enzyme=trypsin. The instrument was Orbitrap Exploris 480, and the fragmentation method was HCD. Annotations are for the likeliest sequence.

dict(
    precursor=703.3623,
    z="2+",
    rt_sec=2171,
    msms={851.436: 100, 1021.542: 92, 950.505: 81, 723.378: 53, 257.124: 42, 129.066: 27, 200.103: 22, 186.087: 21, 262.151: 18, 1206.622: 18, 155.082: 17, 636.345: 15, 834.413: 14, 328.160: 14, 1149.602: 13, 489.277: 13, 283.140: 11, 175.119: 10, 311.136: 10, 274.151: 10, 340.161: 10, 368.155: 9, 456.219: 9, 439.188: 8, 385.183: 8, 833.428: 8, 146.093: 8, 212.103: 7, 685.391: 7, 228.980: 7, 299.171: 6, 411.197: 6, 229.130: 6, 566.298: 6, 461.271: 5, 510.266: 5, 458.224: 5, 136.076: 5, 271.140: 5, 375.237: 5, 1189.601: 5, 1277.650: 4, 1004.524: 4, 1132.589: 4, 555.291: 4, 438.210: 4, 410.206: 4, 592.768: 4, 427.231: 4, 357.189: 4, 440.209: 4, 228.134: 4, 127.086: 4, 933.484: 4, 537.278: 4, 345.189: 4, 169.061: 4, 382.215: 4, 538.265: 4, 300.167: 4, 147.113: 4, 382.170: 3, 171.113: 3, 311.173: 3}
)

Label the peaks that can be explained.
{"851.436": "y7", "1021.542": "y9", "950.505": "y8", "723.378": "y6", "257.124": "b4", "129.066": "b2", "200.103": "b3", "186.087": "GQ internal", "262.151": "y2", "1206.622": "y11", "636.345": "y5", "834.413": "y7-NH3", "328.160": "AAGQ internal", "1149.602": "y10", "489.277": "y4", "175.119": "y1", "368.155": "b5-NH3", "456.219": "b6", "439.188": "b6-NH3", "385.183": "b5", "833.428": "y7-H2O", "299.171": "QAV internal", "229.130": "a4", "566.298": "y10-H2O(2+)", "375.237": "y3", "1189.601": "y11-NH3", "1277.650": "y12", "1004.524": "y9-NH3", "555.291": "b7", "438.210": "b6-H2O", "427.231": "QAVQ internal", "357.189": "a5", "228.134": "VQ internal", "933.484": "y8-NH3", "537.278": "b7-H2O", "538.265": "b7-NH3", "171.113": "AV internal"}

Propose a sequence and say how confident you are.
  GAAGQAVQSFNISR [99%]

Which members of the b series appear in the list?
b2, b3, b4, b5, b6 and b7.

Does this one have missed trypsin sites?
No, none.

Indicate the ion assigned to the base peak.
The peak at m/z 851.436 is assigned to y7, which represents the last 7 residues (QSFNISR), charge 1+.

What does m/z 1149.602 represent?
m/z 1149.602 represents y10, namely the last 10 residues (QAVQSFNISR), charge 1+.